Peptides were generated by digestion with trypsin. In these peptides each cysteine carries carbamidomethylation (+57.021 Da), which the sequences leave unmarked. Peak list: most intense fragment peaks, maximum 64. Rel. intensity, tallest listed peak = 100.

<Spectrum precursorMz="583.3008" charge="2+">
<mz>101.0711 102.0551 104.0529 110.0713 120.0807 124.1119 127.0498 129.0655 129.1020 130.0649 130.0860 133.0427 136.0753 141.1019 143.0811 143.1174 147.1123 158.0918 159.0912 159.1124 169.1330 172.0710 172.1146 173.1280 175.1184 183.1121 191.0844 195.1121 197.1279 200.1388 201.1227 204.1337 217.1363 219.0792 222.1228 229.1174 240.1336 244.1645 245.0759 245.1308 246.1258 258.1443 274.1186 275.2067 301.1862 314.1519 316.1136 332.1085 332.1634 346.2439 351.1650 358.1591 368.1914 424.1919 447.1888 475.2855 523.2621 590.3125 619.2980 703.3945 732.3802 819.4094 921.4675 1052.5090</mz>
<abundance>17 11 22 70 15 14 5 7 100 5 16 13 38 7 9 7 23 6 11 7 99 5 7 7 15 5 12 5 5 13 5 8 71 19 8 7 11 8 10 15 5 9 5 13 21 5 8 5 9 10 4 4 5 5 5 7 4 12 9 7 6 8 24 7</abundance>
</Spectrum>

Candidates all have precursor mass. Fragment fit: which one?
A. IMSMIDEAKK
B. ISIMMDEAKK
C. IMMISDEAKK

A, namely IMSMIDEAKK. The b and y ions that match come to 10 for A, 7 for B and 8 for C.

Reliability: very strong
Interpreted peaks:
  102.0551 imm. E
  104.0529 imm. M
  129.1020 y1-18
  130.0860 y1-17
  147.1123 y1
  217.1363 a2
  245.1308 b2
  275.2067 y2
  314.1519 b3-18
  316.1136 DEA internal
  332.1634 b3
  346.2439 y3
  358.1591 IDE internal
  447.1888 SMID internal
  475.2855 y4
  590.3125 y5
  703.3945 y6
  921.4675 y8
  1052.5090 y9